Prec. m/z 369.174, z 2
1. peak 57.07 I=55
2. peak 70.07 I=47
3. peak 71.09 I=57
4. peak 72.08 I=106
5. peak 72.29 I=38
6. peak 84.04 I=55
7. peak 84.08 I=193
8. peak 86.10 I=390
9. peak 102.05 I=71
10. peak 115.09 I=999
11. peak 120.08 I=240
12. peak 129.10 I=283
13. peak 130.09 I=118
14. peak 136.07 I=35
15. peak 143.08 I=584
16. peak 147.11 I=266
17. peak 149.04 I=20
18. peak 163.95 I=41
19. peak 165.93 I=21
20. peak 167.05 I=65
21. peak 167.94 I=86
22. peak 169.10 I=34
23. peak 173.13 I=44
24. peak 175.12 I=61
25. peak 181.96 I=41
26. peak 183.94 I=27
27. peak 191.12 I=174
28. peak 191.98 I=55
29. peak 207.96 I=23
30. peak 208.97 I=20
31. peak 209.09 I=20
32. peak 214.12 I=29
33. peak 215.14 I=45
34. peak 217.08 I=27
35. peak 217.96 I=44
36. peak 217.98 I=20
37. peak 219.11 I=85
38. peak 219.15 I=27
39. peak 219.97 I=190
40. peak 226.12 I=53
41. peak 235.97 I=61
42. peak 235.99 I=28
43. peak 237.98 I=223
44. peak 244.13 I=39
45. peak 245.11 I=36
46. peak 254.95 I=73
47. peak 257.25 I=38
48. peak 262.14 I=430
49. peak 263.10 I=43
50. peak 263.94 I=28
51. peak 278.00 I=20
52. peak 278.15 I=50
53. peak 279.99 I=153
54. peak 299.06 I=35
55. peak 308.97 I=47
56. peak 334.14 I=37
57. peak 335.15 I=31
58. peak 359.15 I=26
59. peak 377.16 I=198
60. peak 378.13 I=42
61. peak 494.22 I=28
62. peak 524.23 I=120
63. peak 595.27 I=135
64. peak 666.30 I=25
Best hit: AAAFDDK, very strong
Modified residues: none
Source protein: Uncharacterized protein (NITMOv2_0568, A0A0K2G824)
Organism: Nitrospira moscoviensis
Residues whose order the peaks leave open: none
Assigned peaks: imm. K-NH3 (84.08); a2+ (115.09); imm. F (120.08); y1-H2O+ (129.10); y1-NH3+ (130.09); b2+ (143.08); y1+ (147.11); int AF-CO (191.12); b3+ (214.12); int AF (219.11); y2-H2O+ (244.13); y2-NH3+ (245.11); y2+ (262.14); int FD (263.10); int AFD (334.14); y3-H2O+ (359.15); y3+ (377.16); int FDD (378.13); y4+ (524.23); y5+ (595.27); y6+ (666.30)

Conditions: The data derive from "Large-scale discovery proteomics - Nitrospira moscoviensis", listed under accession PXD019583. Derived from Nitrospira moscoviensis. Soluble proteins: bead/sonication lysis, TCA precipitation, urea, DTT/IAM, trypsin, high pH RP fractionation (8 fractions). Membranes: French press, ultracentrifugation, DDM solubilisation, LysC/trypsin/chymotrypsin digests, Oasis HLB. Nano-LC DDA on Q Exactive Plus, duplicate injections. Sample conditions: run type: fraction series; strain: M-1; genome: NZ_CP011801.1; material: cells; medium: NOB mineral salts medium with nitrite; setting: membrane bioreactor, steady state; extract: soluble protein fraction, high pH reversed-phase fractionated; fraction: high pH fraction 1. The protein sample was treated with trypsin for digestion.